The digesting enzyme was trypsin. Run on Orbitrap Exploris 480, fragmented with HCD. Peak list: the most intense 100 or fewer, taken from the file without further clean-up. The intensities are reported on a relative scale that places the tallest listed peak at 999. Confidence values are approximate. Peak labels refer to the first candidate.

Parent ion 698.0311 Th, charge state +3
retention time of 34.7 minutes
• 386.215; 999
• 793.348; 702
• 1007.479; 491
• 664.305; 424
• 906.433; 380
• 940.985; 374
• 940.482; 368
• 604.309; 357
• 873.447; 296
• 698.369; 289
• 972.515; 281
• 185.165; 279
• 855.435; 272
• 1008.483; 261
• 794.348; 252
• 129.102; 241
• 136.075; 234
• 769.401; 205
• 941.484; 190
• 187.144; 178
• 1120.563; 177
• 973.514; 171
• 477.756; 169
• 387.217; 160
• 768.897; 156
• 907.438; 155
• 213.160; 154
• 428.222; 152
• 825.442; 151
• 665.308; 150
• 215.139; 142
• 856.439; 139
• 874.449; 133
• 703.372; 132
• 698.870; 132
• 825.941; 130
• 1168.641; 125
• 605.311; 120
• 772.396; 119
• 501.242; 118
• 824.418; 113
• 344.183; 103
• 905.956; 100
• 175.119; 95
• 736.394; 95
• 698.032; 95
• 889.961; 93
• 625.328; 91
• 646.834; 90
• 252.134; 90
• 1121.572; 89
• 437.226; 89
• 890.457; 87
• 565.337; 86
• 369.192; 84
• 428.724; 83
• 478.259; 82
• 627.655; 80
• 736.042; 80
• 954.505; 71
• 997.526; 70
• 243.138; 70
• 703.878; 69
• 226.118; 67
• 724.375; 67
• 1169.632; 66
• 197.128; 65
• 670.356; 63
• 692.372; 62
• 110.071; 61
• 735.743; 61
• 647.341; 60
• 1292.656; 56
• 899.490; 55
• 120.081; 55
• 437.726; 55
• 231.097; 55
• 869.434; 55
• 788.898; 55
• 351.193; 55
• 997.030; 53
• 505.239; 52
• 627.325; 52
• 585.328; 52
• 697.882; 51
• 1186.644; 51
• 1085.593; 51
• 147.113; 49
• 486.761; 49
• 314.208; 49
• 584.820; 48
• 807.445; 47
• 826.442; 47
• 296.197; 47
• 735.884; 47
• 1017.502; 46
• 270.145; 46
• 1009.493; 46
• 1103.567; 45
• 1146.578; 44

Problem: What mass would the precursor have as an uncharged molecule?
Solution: Take the m/z, subtract 1.00728, multiply what remains by 3, and you get 2091.071 Da.

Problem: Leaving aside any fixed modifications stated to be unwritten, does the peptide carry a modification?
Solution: No reportable modification.

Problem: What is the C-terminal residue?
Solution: Arginine, R.

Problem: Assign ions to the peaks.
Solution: 175.119 (y1), 386.215 (y3), 501.242 (y4), 664.305 (y5), 793.348 (y6), 906.433 (y7), 1007.479 (y8), 1120.563 (y9), 505.239 (b4), 604.309 (b5), 772.396 (b7), 873.447 (b8), 437.226 (b8++), 972.515 (b9), 486.761 (b9++), 1085.593 (b10), 1186.644 (b11), 369.192 (y3-NH3), 735.884 (y13-H2O++), 226.118 (b2-NH3), 855.435 (b8-H2O), 428.222 (b8-H2O++), 954.505 (b9-H2O), 477.756 (b9-H2O++), 1168.641 (b11-H2O), 584.820 (b11-H2O++), 698.032 (parent+++), 185.165 (int(VL-CO)), 187.144 (int(LT-CO)), 197.128 (int(VP)), 213.160 (int(VL)), 215.139 (int(LT)), 252.134 (int(PAT-H2O)), 270.145 (int(PAT)), 296.197 (int(TVL-H2O)), 314.208 (int(TVL)), 344.183 (int(TIE)), 120.081 (Imm-F), 136.075 (Imm-Y), 387.217 (y3 isotope), 428.724 (b8-H2O++ isotope), 437.726 (b8++ isotope), 478.259 (b9-H2O++ isotope), 605.311 (b5 isotope), 665.308 (y5 isotope), 794.348 (y6 isotope), 856.439 (b8-H2O isotope), 874.449 (b8 isotope), 907.438 (y7 isotope), 973.514 (b9 isotope), 1008.483 (y8 isotope), 1009.493 (y8 2nd isotope), 1121.572 (y9 isotope)

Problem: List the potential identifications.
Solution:
1) NKFDVPATVLTIEYDPNR, 0.98

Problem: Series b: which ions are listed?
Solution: b4, b5, b7, b8, b9, b10 and b11.

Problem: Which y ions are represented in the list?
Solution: y1, y3, y4, y5, y6, y7, y8 and y9.

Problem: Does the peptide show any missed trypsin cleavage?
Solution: Missed cleavage count: 1; located after K2.

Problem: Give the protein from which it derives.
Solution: Large ribosomal subunit protein uL2 (rplB, B2UMT7), residues 70 to 87.